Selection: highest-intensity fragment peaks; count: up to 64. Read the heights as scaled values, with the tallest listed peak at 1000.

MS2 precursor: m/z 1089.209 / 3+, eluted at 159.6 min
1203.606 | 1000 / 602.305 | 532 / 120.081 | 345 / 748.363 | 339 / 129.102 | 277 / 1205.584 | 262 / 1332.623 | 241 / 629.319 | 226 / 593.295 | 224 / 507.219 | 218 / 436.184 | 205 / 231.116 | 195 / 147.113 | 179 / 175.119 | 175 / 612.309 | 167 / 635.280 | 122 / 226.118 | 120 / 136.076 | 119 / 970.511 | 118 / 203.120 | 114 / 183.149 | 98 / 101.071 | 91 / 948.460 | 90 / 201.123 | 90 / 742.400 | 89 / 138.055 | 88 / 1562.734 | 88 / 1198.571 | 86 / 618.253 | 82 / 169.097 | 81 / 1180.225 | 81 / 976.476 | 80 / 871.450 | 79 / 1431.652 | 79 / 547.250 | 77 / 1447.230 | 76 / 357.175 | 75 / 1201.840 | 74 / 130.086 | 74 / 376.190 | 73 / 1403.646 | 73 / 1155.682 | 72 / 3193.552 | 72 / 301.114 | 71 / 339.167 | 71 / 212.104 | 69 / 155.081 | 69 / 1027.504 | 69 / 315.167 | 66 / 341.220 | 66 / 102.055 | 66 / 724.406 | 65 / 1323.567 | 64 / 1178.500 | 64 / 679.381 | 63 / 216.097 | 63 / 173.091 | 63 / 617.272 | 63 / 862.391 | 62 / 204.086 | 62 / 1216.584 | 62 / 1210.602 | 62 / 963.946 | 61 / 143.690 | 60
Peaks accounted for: imm Q = 101.071; imm E = 102.055; imm F = 120.081; y1-18 = 129.102; y1-17 = 130.086; y1 = 147.113; b2-18 = 155.081; b2 = 173.091; int(TV) = 201.123; int(VM-28) = 203.120; int(QS) = 216.097; b3-18 = 226.118; int(VM) = 231.116; int(DGQ) = 301.114; b4 = 315.167; int(PGTT) = 357.175; y3 = 436.184; y4 = 507.219; y11-18^2 = 593.295; y11^2 = 602.305; b7-17 = 612.309; y5-18 = 617.272; y5-17 = 618.253; b7 = 629.319; y5 = 635.280; b8-18 = 724.406; b8 = 742.400; y6 = 748.363; b9 = 871.450; b10 = 970.511; y11 = 1203.606; y12 = 1332.623; y14 = 1562.734; y30 = 3193.552
Candidates:
* ATAASNLIEVFVDGQSVMVEPGTTVLQAC[Carbamidomethyl]EK with an M+1 precursor: 0.75
* ATAASNLIEVFVDGQ[Deamidated]SVMVEPGTTVLQAC[Carbamidomethyl]EK: 0.15
Protein match: NADH-ubiquinone oxidoreductase 75 kDa subunit, mitochondrial (NDUFS1, P28331) | Residues: 25-55

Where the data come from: Derived from Homo sapiens. Sample details: strain: primary erythroid progenitor (CFU-E) cells; material: whole cell lysate; clinical group: healthy donor; treatment: unstimulated, growth factor deprived; method: label-free LC-MS/MS, Q Exactive. Fragment ions were generated by HCD.